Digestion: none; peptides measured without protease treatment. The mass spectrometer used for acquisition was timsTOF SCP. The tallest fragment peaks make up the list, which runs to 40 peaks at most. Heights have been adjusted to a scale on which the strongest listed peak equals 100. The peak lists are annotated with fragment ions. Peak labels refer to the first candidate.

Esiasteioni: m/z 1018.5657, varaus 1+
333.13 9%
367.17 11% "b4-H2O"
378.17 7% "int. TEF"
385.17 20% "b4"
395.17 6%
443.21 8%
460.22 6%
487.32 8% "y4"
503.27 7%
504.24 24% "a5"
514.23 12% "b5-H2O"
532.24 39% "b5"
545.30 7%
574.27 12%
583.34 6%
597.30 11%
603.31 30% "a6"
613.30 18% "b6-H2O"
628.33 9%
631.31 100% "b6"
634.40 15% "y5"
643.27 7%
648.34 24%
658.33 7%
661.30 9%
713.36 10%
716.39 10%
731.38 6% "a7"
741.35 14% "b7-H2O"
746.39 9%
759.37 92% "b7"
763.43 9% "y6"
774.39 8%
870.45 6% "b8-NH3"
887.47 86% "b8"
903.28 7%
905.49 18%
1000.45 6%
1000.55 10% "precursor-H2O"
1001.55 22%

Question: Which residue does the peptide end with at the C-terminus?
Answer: L/I, that is, leucine or isoleucine.

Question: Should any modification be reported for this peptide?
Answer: No.

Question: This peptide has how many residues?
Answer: The peptide has 9 residues.

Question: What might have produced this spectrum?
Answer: PGTEFVQKL
Match probability: 99%
Close rivals: none in contention

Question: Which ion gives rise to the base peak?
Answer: The peak at m/z 631.31 is the ion b6, which here means the first 6 residues (PGTEFV), charge 1+.